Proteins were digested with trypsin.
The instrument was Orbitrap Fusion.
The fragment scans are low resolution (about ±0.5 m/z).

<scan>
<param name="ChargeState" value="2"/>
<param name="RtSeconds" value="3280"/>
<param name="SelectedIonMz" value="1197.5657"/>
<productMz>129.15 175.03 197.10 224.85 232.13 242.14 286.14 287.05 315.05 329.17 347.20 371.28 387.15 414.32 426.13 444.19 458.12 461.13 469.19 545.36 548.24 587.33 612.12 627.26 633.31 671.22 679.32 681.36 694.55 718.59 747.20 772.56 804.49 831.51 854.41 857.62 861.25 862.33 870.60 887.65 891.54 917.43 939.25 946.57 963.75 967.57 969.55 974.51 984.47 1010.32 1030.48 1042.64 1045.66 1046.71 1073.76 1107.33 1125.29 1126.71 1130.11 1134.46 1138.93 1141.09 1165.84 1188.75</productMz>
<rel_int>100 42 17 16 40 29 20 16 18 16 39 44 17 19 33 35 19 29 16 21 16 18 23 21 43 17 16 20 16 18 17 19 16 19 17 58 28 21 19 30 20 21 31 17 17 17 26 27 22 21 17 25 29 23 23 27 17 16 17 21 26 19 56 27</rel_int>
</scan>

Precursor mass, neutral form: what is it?
Take the m/z, subtract 1.00728, multiply what remains by 2, and you get 2393.117 Da.

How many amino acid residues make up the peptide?
The peptide has 22 residues.

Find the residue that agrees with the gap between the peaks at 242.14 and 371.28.
Peak-to-peak difference 129.14; matches glutamate (E), residue mass 129.04.

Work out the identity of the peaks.
831.51 y(9), 939.25 y(18)++, 1141.09 y(21)++ +KEF, 242.14 b(2) +IK, 371.28 b(3) +E, 633.31 b(5) +FD, 861.25 b(7) +ID, 671.22 y(7)-H2O, 1188.75 parent-H2O++

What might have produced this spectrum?
IKEFDIDAAM[+15.9949]REQAAQGGAEEV
Confidence in the match: almost certain, 99%
Other candidates: none close